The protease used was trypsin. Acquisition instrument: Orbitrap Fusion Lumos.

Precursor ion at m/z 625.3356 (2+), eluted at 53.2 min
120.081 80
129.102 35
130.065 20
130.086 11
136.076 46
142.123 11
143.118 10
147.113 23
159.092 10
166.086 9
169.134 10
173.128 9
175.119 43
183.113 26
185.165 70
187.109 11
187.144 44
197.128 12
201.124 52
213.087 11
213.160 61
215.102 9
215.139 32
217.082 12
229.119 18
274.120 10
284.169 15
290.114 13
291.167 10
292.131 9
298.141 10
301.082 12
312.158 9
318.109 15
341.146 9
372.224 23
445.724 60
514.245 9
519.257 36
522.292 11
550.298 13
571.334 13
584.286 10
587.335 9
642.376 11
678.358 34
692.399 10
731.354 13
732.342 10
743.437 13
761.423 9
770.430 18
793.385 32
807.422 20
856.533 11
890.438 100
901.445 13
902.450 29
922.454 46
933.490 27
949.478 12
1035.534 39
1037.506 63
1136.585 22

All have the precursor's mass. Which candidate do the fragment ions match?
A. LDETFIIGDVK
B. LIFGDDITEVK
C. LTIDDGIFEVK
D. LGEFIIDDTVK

Answer: C (LTIDDGIFEVK). b and y ions with a match: 3 for A, 2 for B, 8 for C and 2 for D.

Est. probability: 99%
Annotated peaks:
120.081,imm(F)
129.102,y1-H2O
130.086,y1-NH3
147.113,y1
187.144,a2
197.128,b2-H2O
215.139,b2
522.292,y4
692.399,y6
807.422,y7
922.454,y8
1035.534,y9
1136.585,y10